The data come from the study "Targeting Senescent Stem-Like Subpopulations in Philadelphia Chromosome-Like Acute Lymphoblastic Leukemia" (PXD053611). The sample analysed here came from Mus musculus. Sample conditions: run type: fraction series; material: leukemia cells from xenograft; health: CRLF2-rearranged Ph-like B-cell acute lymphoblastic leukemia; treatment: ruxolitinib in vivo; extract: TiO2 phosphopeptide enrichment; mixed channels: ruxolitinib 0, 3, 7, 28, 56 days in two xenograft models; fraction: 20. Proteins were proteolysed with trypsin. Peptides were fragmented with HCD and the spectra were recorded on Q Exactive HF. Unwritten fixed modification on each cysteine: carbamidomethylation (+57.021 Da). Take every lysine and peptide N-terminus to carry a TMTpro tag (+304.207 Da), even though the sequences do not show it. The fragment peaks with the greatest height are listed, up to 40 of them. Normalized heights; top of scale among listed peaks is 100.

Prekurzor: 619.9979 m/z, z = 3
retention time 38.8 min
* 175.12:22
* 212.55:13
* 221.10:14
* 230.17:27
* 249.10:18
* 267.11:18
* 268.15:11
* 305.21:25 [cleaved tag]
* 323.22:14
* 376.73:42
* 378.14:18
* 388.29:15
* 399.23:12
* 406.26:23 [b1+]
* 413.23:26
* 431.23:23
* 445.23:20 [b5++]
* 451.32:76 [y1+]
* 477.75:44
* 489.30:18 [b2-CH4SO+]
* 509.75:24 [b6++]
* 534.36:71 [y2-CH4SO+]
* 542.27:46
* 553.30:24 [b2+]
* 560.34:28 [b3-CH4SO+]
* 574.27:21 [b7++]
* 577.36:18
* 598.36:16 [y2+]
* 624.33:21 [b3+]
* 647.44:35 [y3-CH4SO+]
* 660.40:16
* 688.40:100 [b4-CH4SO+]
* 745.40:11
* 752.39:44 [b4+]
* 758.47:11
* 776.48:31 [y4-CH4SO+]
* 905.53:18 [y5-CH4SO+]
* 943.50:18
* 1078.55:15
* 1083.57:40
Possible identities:
  TM[Oxidation]AQHEELM[Oxidation]K - confident, 99%
Modified residues: oxidation on M2 and oxidation on M9 | Elemental formula: C66[13C]14H134N16[15N]4O25S2 | Calculated monoisotopic mass: 1856.9622 Da | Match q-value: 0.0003 | From protein: Nucleoprotein TPR (Tpr, F6ZDS4) | Residues the ladder does not order: none